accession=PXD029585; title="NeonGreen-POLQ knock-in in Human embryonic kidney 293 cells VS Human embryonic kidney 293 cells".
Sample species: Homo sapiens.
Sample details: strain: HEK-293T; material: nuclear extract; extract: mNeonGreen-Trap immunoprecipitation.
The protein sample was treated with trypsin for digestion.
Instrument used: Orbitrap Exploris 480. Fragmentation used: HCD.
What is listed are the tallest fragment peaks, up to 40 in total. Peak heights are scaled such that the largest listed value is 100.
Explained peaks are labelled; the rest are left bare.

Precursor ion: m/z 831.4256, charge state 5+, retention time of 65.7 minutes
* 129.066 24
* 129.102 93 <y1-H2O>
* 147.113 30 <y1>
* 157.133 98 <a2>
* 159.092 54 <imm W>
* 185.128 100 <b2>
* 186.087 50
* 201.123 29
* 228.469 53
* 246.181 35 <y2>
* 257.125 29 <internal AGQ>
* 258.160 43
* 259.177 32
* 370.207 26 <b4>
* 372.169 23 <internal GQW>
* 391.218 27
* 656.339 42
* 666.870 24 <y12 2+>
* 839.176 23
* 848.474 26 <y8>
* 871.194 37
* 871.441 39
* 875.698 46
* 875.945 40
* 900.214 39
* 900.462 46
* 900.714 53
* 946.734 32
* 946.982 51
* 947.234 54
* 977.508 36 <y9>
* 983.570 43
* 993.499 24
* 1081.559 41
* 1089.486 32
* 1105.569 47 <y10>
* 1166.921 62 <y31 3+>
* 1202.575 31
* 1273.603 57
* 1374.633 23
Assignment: LAGQWVEQEVEDRPEVKDENAGVLEVKQETDSSLVVK (90%)
Chemical formula: C179H290N48O65 | Calculated monoisotopic mass: 4152.0863 Da | Matched intensity: 40% | Backbone bonds with an ion: 9 of 36 | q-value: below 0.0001 | Source protein: Box C/D snoRNA protein 1 (ZNHIT6, Q9NWK9) | Protein positions: 92-128 | Protein's organism: Homo sapiens | Neutral mass: 4152.092 Da